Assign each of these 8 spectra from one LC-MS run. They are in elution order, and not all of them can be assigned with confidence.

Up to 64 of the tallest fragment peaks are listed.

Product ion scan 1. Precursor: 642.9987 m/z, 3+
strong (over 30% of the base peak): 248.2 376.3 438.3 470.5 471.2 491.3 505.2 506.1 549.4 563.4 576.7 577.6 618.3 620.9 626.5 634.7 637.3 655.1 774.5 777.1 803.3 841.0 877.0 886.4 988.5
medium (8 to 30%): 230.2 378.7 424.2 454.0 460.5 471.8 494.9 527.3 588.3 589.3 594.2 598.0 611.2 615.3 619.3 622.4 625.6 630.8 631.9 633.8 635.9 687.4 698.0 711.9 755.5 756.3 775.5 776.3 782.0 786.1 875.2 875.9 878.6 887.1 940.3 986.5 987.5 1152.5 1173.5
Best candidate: [TMT6plex]-VMQVSPDGQHLASGDR with an M+1 precursor (strong, 90%)
PTMs: a TMT 6/10/11-plex tag on the N-terminus
Monoisotopic mass: 1924.9628 Da
Order taken from the database: V1-Q3, P6-D7, G8-Q9, A12-R16
Assignments:
- y9++, 471.2
- y5, 505.2
- b5, 774.5
- y6, 618.3
- y11++, 576.7
- b10++, 655.1
- b4, 687.4
- b5 isotope, 775.5
- y6 isotope, 619.3
- y11, 1152.5
- b3, 588.3
- y9, 940.3
- b7, 986.5
- y7, 755.5

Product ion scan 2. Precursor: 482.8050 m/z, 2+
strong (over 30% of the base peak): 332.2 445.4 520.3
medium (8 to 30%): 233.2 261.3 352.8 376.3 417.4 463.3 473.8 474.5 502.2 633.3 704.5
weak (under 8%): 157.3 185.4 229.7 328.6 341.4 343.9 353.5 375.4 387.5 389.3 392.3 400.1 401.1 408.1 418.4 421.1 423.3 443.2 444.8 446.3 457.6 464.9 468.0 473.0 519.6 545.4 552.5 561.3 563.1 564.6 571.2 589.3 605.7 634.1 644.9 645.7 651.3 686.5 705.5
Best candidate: FLALGSK[TMT6plex] (very strong, 98%)
PTMs: a TMT 6/10/11-plex tag on K7
Monoisotopic mass: 963.5956 Da
Precursor error: -0.2 ppm
Order taken from the database: F1-L2
Assignments:
- y3, 520.3
- b3, 332.2
- b4, 445.4
- parent-H2O++, 473.8
- y5, 704.5
- b2, 261.3
- y2, 463.3
- y4, 633.3
- y1, 376.3
- a2, 233.2
- y5++, 352.8
- b5, 502.2
- b6, 589.3
- y4 isotope, 634.1
- y5 isotope, 705.5
- y5-H2O, 686.5

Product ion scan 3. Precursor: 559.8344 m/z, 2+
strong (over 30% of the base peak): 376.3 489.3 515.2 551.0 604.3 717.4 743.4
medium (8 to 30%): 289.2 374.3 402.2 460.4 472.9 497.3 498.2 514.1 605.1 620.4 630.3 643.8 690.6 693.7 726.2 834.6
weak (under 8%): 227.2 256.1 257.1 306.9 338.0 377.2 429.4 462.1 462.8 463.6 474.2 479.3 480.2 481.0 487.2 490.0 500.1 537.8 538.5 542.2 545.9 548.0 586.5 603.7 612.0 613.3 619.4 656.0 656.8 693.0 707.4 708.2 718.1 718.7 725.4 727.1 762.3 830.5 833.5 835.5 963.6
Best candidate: SSNLLDLK[TMT6plex] (very strong, 99%)
PTMs: a TMT 6/10/11-plex tag on K8
Monoisotopic mass: 1117.6546 Da
Precursor error: -0.3 ppm
Order taken from the database: none
Assignments:
- y1, 376.3
- y3, 604.3
- b5, 515.2
- y4, 717.4
- y2, 489.3
- b7, 743.4
- parent-H2O++, 551.0
- b4, 402.2
- b6, 630.3
- b5-H2O, 497.3
- y6++, 472.9
- y3 isotope, 605.1
- b3, 289.2
- b6-NH3, 613.3
- y5, 830.5
- b7-H2O, 725.4
- y1 isotope, 377.2

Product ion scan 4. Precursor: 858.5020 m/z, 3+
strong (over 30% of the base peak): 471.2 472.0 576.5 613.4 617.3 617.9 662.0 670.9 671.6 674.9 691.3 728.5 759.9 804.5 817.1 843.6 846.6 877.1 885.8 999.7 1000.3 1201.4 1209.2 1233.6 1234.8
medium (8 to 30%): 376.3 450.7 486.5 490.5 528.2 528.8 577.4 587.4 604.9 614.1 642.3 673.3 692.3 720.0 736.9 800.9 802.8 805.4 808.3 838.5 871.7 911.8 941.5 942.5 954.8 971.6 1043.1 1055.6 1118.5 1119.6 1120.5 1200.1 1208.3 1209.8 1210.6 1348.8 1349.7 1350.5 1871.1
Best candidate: [TMT6plex]-K[TMT6plex]VITAFN[Deamidated]DGLNHLDSLK[TMT6plex] (very strong, 99%)
PTMs: a TMT 6/10/11-plex tag on the N-terminus, a TMT 6/10/11-plex tag on K1, deamidation on N7 and a TMT 6/10/11-plex tag on K17
Monoisotopic mass: 2572.4833 Da
Precursor error: +0.3 ppm
Order taken from the database: V2-T4, G9-L10
Assignments:
- y3, 576.5
- y4, 691.3
- y10++, 670.9
- b7, 1233.6
- b14++, 999.7
- y9++, 613.4
- b12++, 885.8
- y11++, 728.5
- y5, 804.5
- b7++, 617.3
- b7 isotope, 1234.8
- b11++, 817.1
- b8++, 674.9
- b10++, 759.9
- y6++ or y2-H2O, 471.2
- b8, 1348.8
- y5 isotope, 805.4
- b1, 587.4
- b11-H2O++ or b11-NH3++, 808.3
- b5++, 486.5
- y7, 1055.6
- y6, 941.5
- y1, 376.3
- b5, 971.6
- y4 isotope, 692.3
- b4++, 450.7
- y4-H2O, 673.3
- y3 isotope, 577.4
- b8 isotope, 1349.7
- y7++, 528.2
- b6, 1118.5
- b15++, 1043.1

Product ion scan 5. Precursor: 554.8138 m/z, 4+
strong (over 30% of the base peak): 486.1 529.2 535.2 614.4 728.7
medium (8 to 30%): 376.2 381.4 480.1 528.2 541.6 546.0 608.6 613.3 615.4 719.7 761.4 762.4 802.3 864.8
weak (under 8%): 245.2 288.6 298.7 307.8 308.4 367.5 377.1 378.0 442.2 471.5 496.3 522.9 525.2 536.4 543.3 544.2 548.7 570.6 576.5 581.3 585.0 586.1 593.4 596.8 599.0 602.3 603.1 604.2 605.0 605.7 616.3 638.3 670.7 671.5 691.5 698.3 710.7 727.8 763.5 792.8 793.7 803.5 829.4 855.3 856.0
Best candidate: [TMT6plex]-VITAFN[Deamidated]DGLNHLDSLK[TMT6plex] (strong, 90%)
PTMs: a TMT 6/10/11-plex tag on the N-terminus, deamidation on N6 and a TMT 6/10/11-plex tag on K16
Monoisotopic mass: 2215.2254 Da
Precursor error: +0.3 ppm
Order taken from the database: V1-T3, N6-D7, N10-S14
Assignments:
- y11++, 728.7
- b4, 614.4
- y12+++, 535.2
- y11+++, 486.1
- y9++, 613.3
- y1, 376.2
- y12++, 802.3
- b4 isotope, 615.4
- b5, 761.4
- b5++, 381.4
- y7++, 528.2
- b14++, 864.8
- b3, 543.3
- b9++, 581.3
- y1 isotope, 377.1
- y8++, 585.0

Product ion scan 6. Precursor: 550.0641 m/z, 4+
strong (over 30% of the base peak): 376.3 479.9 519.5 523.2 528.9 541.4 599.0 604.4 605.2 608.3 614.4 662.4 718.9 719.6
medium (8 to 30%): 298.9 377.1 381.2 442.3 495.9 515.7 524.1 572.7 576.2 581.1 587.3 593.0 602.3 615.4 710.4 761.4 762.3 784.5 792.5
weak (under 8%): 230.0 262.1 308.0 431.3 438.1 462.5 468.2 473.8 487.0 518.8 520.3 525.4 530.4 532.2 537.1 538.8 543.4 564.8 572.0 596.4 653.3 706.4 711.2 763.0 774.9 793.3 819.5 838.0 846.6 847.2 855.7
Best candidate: [TMT6plex]-VITAFNDGLNHLD[Dehydrated]SLK[TMT6plex] (moderate, 80%); else [TMT6plex]-VITAFNDGLNHLDS[Dehydrated]LK[TMT6plex] (very weak, 10%)
These differ only in where the modification sits.
Assignments (top candidate):
- b4, 614.4
- y9++, 604.4
- y1, 376.3
- y12+++, 528.9
- y11+++, 479.9
- y11++, 718.9
- y7++, 519.5
- b4 isotope, 615.4
- b5, 761.4
- b7++, 495.9
- y3, 576.2
- y1 isotope, 377.1
- b5++, 381.2
- b2, 442.3
- b5 isotope, 762.3
- b9++, 581.1
- y12++, 792.5
- b3, 543.4
- b11++, 706.4
- b12++, 763.0

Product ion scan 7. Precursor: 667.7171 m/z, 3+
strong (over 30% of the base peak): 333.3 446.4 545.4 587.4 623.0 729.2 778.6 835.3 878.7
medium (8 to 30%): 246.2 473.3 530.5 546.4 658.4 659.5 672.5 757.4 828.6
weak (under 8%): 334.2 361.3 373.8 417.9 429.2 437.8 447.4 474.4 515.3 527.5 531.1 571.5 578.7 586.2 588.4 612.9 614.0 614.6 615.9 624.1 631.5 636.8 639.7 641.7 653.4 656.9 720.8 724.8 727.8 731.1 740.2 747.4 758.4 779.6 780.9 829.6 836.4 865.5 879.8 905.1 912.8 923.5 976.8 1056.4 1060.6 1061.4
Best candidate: [TMT6plex]-MIGGASQADLAVLVISAR (very strong, 99%)
PTMs: a TMT 6/10/11-plex tag on the N-terminus
Monoisotopic mass: 2000.1291 Da
Precursor error: +0.2 ppm
Order taken from the database: I2-A8, A17-R18
Assignments:
- b14++, 778.6
- b15++, 835.3
- b13++, 729.2
- b11++, 623.0
- b16++, 878.7
- y5, 545.4
- y4 or a2, 446.4
- y3 or a1, 333.3
- b10++, 587.4
- y6, 658.4
- y7, 757.4
- y2, 246.2
- y5 isotope, 546.4
- y8, 828.6
- b8++, 473.3
- y7 isotope, 758.4
- b9, 1060.6
- b9 isotope, 1061.4
- b1, 361.3

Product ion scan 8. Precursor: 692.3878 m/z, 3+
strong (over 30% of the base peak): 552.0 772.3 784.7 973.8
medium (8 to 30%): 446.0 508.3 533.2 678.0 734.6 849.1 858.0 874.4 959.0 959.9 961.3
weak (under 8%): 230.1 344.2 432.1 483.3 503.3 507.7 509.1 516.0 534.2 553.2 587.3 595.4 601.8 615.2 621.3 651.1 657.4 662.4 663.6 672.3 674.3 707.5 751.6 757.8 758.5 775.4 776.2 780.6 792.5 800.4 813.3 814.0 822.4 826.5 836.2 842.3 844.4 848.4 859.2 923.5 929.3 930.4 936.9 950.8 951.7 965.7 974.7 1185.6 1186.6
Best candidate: [TMT6plex]-YDLLRPDVVLETAWR (very strong, 99%)
PTMs: a TMT 6/10/11-plex tag on the N-terminus
Monoisotopic mass: 2074.1414 Da
Precursor error: +0.1 ppm
Order taken from the database: Y1-D2, P6-D7, W14-R15
Assignments:
- b7++, 552.0
- y13++, 784.7
- y8, 973.8
- b11++, 772.3
- b2, 508.3
- b13++, 858.0
- y4, 533.2
- b5++, 446.0
- y7, 874.4
- b13-H2O++, 849.1
- b4, 734.6
- y6, 775.4
- b3, 621.3
- y8 isotope, 974.7
- y3, 432.1
- y10, 1185.6
- b10++, 707.5
- b12++, 822.4
- y4 isotope, 534.2
- b9++, 651.1
- y2-NH3, 344.2

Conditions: Species in the dataset: Homo sapiens and Mus musculus. Protease: trypsin. Note that fragmentation was by CID. Low-resolution MS/MS; allow 0.5 m/z on fragment masses.